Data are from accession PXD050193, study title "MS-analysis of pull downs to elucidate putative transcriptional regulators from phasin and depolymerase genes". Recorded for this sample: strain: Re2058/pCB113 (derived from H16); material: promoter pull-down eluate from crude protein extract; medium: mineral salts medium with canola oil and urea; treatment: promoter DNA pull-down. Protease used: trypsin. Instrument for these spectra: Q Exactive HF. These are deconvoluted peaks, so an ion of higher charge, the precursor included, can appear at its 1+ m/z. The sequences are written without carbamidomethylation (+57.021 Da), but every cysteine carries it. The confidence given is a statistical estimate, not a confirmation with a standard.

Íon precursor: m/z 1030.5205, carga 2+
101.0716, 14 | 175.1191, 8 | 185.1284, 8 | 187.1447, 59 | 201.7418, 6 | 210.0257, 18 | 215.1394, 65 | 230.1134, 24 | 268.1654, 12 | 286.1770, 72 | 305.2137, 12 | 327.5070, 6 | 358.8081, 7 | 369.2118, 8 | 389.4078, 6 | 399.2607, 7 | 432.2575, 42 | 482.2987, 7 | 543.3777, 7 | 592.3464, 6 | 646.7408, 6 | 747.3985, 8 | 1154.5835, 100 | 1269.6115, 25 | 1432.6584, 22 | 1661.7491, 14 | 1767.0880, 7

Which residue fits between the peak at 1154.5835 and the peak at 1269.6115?
Here the gap is 115.0280, a match for aspartate (D) with its residue mass of 115.0269.

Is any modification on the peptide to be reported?
Negative.

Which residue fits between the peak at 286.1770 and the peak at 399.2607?
Gap 113.0837: leucine or isoleucine (L/I), residue mass 113.0841.

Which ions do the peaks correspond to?
mz,ion
175.1191,y1
432.2575,y4
747.3985,y7
1154.5835,y10
1269.6115,y11
215.1394,b2
286.1770,b3
399.2607,b4
268.1654,b3-H2O
482.2987,b5-H2O
187.1447,a2
185.1284,internal IA
230.1134,internal TQ
101.0716,immonium Q

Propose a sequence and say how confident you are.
{"TIALTQYDPYFTVDGISR": "very strong"}

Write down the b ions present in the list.
b2, b3 and b4.

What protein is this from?
Outer membrane protein assembly factor BamA (bamA, Q0KA24), residues 506 to 523.